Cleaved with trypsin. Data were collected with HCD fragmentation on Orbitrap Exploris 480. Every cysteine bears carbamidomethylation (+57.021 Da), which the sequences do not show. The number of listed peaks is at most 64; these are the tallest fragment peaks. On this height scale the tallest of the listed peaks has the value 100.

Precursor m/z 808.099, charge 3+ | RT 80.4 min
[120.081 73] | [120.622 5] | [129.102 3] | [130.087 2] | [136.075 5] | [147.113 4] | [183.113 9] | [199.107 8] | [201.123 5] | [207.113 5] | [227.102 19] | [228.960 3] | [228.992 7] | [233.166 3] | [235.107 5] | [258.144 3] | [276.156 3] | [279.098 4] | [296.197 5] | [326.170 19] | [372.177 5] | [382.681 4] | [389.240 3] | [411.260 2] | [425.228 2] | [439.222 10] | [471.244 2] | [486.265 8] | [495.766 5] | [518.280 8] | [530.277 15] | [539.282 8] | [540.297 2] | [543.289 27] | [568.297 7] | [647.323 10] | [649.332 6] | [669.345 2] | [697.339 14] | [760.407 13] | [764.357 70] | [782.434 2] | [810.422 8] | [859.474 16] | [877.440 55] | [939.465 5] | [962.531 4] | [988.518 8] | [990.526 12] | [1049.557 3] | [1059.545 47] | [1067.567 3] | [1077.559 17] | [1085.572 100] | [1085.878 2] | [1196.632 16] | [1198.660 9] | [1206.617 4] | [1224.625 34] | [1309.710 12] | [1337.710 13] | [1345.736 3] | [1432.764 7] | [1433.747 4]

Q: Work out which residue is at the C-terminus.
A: Lysine, i.e. K.

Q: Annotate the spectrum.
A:
  120.081 Imm-F
  129.102 y(1)-18
  130.087 y(1)-17
  136.075 Imm-Y
  147.113 y(1)
  183.113 internal TV-18
  199.107 internal PE-28
  201.123 internal TV
  207.113 internal SF-28
  227.102 internal PE
  235.107 internal SF
  258.144 y(2)-18
  276.156 y(2)
  279.098 internal YD
  326.170 internal PEV
  372.177 internal IEE
  382.681 b(6)^2
  389.240 y(3)
  439.222 b(7)^2
  471.244 internal EVIE
  486.265 b(4)
  495.766 b(8)^2
  518.280 y(4)
  530.277 b(9)-18^2
  539.282 b(9)^2
  543.289 y(9)^2
  568.297 internal PEVIE
  647.323 y(5)
  649.332 b(5)
  697.339 internal PEVIEE
  760.407 y(6)
  764.357 b(6)
  859.474 y(7)
  877.440 b(7)
  962.531 a(8)
  988.518 y(8)
  990.526 b(8)
  1049.557 a(9)
  1059.545 b(9)-18
  1067.567 y(9)-18
  1077.559 b(9)
  1085.572 y(9)
  1196.632 a(10)
  1198.660 y(10)
  1206.617 b(10)-18
  1224.625 b(10)
  1309.710 a(11)
  1337.710 b(11)
  1345.736 y(11)
  1432.764 y(12)

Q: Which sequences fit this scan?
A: RETVYDIISFIPEVIEELEK
Assignment confidence: 0.99

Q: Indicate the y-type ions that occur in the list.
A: y1, y2, y3, y4, y5, y6, y7, y8, y9, y10, y11 and y12.

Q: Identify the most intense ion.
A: m/z 1085.572 is due to y(9), that is, the last 9 residues (PEVIEELEK), charge 1+.

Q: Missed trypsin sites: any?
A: missed=1; after R1.

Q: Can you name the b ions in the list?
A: b4, b5, b6, b7, b8, b9, b10 and b11.